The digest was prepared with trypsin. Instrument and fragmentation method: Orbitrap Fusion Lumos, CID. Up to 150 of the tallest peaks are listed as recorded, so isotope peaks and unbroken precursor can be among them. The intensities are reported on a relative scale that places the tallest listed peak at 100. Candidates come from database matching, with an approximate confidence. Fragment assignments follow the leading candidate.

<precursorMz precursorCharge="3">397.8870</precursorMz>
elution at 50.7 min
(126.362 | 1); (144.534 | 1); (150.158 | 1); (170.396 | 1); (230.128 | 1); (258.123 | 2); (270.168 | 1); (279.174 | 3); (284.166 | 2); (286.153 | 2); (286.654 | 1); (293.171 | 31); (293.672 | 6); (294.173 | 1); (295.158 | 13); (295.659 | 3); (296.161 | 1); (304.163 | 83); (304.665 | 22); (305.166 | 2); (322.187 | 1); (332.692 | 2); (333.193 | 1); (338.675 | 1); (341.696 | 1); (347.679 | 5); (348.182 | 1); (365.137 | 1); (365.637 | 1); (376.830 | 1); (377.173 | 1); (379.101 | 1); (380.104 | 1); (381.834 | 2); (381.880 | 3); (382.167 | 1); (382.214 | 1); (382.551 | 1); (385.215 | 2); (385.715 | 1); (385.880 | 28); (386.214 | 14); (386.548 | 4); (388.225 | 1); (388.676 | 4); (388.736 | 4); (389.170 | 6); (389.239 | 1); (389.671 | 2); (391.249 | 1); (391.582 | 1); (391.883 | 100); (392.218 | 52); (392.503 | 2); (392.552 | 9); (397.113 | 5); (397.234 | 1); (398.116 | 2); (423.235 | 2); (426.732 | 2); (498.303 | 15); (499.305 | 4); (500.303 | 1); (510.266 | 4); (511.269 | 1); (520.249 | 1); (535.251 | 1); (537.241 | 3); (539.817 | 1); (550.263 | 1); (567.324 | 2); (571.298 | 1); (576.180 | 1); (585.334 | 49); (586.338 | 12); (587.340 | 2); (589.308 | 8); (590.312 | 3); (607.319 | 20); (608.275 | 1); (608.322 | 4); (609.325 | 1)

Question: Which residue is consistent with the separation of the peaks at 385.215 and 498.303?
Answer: Between the peaks lies a gap of 113.088, matching leucine or isoleucine (L/I), for which the residue mass is 113.084.

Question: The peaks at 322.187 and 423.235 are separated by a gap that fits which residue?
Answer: Taking the difference yields 101.048, in agreement with threonine (T), residue mass 101.048.

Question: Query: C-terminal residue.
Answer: R (arginine).

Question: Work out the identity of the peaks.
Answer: {"322.187": "y2 +FR", "423.235": "y3 +T", "510.266": "y4 +S", "607.319": "y5 +P", "304.163": "y5^2", "347.679": "y6^2 +S", "385.215": "b3 +RID", "498.303": "b4 +I", "585.334": "b5 +S", "293.171": "b5^2", "341.696": "b6^2 +P", "589.308": "y5-H2O", "295.158": "y5-H2O^2", "338.675": "y6-H2O^2", "567.324": "b5-H2O", "284.166": "b5-H2O^2", "332.692": "b6-H2O^2", "426.732": "b8-H2O^2", "391.883": "precursor-H2O^3", "293.672": "b5^2 isotope", "294.173": "b5^2 2nd isotope", "295.659": "y5-H2O^2 isotope", "296.161": "y5-H2O^2 2nd isotope", "304.665": "y5^2 isotope", "305.166": "y5^2 2nd isotope", "333.193": "b6-H2O^2 isotope", "348.182": "y6^2 isotope", "392.218": "precursor-H2O^3 isotope", "392.552": "precursor-H2O^3 2nd isotope", "499.305": "b4 isotope", "511.269": "y4 isotope", "586.338": "b5 isotope", "587.340": "b5 2nd isotope", "590.312": "y5-H2O isotope", "608.322": "y5 isotope", "609.325": "y5 2nd isotope"}

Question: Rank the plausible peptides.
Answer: RIDISPSTFR [almost certain]

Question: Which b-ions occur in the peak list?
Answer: b3, b4, b5 and b6.